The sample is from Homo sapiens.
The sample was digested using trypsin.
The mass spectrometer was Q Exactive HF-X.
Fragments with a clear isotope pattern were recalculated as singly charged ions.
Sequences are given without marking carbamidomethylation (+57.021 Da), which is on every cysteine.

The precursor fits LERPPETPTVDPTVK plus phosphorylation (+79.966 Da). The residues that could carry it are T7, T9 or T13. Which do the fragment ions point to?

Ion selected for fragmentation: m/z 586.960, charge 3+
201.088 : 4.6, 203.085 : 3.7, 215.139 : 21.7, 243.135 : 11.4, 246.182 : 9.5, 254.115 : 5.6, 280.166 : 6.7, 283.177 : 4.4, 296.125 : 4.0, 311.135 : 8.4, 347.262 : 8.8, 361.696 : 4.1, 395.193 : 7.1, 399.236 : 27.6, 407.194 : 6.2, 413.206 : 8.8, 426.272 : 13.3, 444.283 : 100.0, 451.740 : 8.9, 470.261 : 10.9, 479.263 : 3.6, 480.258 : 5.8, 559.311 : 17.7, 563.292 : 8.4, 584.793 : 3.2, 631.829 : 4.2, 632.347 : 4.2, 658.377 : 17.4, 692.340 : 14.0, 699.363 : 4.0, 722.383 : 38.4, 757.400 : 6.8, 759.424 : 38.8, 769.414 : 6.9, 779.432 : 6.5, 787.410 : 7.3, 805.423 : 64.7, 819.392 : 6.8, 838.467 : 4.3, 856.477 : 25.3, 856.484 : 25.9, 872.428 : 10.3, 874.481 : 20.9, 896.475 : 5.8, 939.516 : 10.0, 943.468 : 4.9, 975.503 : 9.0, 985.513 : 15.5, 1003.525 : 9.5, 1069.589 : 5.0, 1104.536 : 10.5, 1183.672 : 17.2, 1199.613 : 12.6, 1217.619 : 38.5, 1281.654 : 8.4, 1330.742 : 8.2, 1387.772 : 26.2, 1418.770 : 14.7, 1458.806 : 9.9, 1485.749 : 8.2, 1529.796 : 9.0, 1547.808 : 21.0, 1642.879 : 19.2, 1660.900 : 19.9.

The ion evidence from y7 at 759.424 and y8 at 856.477 matches a modified T7 and not a modification on T9. A modification at T7 accounts for y4 at 444.283, y7 at 759.424 and y8 at 856.477, whereas one at T13 does not. So it is T7: LERPPET(+79.97)PTVDPTVK.

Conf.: confident, 99%
Peak identities: 215.139 [a2], 243.135 [b2], 246.182 [y2], 361.696 [b6++], 399.236 [b3], 413.206 [int. PTVD], 426.272 [y4-H2O], 444.283 [y4], 451.740 [b8-H3PO4++], 470.261 [y9-H3PO4++], 479.263 [b4-NH3], 480.258 [int. ERPP], 559.311 [y5], 631.829 [y12-H3PO4++], 658.377 [y6], 722.383 [b6], 759.424 [y7], 805.423 [b7-H3PO4], 838.467 [y8-H2O], 856.477 [y8], 939.516 [y9-H3PO4], 1003.525 [b9-H3PO4], 1217.619 [b11-H3PO4], 1418.770 [y13-H3PO4], 1547.808 [y14-H3PO4]